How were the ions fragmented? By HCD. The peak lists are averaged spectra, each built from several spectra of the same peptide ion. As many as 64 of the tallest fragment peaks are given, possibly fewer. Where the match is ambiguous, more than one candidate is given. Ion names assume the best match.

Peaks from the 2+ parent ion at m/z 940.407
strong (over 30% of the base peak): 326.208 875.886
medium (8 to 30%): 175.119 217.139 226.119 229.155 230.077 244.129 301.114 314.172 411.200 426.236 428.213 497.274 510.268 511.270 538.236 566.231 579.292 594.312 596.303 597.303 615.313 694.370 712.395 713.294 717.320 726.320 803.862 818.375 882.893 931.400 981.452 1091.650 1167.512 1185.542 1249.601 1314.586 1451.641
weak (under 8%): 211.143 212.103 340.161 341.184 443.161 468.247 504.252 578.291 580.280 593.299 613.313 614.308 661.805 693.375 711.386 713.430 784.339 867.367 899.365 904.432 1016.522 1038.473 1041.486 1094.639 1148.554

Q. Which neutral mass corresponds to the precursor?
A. 1878.799 Da. Working: subtract the proton mass 1.00728 from the m/z, then multiply by 2.

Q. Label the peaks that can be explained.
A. 1314.586 y9, 1167.512 y8, 175.119 y1, 931.400 precursor-18^2, 566.231 b6, 1451.641 y10, 981.452 y6, 713.294 b7, 882.893 y14^2, 230.077 b3, 301.114 b4, 726.320 y10^2, 538.236 a6, 717.320 y10-18^2, 899.365 b9, 784.339 b8

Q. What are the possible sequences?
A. DGGAQHFADC[+305.0682]ITAIR
Certainty: 99%
Other possibilities: n/a